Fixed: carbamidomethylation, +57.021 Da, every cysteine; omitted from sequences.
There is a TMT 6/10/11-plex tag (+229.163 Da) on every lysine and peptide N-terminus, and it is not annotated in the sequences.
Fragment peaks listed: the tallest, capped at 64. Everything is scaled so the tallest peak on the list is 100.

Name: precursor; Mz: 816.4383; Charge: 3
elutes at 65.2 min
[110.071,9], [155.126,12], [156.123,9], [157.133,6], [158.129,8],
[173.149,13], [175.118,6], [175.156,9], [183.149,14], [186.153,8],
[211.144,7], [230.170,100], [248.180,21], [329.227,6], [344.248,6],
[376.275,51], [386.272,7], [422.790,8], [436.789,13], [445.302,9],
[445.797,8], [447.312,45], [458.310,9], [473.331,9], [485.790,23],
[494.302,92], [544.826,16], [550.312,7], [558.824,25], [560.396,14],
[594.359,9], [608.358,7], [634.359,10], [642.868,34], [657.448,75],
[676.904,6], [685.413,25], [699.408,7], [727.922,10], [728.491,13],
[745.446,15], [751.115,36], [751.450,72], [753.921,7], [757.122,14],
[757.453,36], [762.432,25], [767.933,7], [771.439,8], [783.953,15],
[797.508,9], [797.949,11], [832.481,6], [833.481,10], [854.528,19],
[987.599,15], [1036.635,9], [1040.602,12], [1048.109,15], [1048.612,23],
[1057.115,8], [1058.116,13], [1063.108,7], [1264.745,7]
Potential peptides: {"RKEDEVS[+79.9663]IGS[+79.9663]APLAK": "near certain, 99%"}
Chemical formula: C92[13C]12H180N23[15N]3O36P2
Error: +3.6 ppm
Cleavages seen: 10 of 14
Protein: Intermembrane lipid transfer protein VPS13B (VPS13B, Q7Z7G8)
Protein positions: 993-1007
Precursor neutral mass: 2446.293 Da
Fragment ions: int PL-CO = 183.149, int PL = 211.144, intact tag = 230.170, y4++ = 329.227, y1 = 376.275, b1 = 386.272, b3++ = 436.789, y2 = 447.312, b4-NH3++ = 485.790, b4++ = 494.302, b5-NH3++ = 550.312, b5++ = 558.824, y3 = 560.396, b6++ = 608.358, b7-H3PO4++ = 642.868, y4 = 657.448, b8-H3PO4++ = 699.408, b9-H3PO4++ = 727.922, y5 = 728.491, y6-H3PO4 = 797.508, y7-H3PO4 = 854.528, b4 = 987.599

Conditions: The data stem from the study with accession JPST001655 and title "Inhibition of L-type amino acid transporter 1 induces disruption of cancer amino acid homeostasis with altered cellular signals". This one is from Homo sapiens. Sample conditions: material: biliary tract cancer cells; strain: KKU-100; time: 15 min; extract: Fe(III)-IMAC phosphopeptide enrichment. Digestion protease: trypsin. MS/MS acquired on Q Exactive.